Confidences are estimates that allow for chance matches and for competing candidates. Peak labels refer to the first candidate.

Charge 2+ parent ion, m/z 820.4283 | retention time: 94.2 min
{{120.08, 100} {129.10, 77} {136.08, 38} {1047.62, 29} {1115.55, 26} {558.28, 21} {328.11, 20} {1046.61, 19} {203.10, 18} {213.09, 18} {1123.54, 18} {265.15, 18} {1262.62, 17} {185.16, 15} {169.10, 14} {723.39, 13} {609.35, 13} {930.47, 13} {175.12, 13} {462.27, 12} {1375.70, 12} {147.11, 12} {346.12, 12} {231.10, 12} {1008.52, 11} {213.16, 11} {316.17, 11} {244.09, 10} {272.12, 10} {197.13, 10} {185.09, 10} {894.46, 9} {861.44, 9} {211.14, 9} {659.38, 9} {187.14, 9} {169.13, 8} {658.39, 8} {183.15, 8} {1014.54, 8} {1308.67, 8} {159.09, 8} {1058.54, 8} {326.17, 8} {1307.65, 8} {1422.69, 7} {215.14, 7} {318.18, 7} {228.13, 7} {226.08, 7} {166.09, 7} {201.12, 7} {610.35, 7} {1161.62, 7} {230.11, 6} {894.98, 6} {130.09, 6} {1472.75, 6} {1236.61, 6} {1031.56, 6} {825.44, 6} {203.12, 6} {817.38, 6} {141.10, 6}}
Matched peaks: 120.08 is immonium F, 1115.55 is b11, 558.28 is b11(2+), 265.15 is y2, 1262.62 is b12, 930.47 is b9, 1375.70 is b13, 1058.54 is b10, 318.18 is int. GFL, 166.09 is y1, 817.38 is b8
Proposed sequence: KLADQCTGLQGFLVF - confident
Mods: none; Formula: C75H118N18O21S; Theoretical neutral mass: 1638.8440 Da; Precursor error: -1.2 ppm; Precursor neutral mass: 1638.842 Da; Specificity: one end was not made by the enzyme; Residues whose order the peaks leave open: K1-G8

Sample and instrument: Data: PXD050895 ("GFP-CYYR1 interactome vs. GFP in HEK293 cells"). The origin of the sample is Homo sapiens. Experimental condition: strain: HEK293; material: cell lysate; extract: GFP-Trap affinity pull-down. Protein cleavage by trypsin. MS instrument: Q Exactive HF-X | fragmentation: HCD.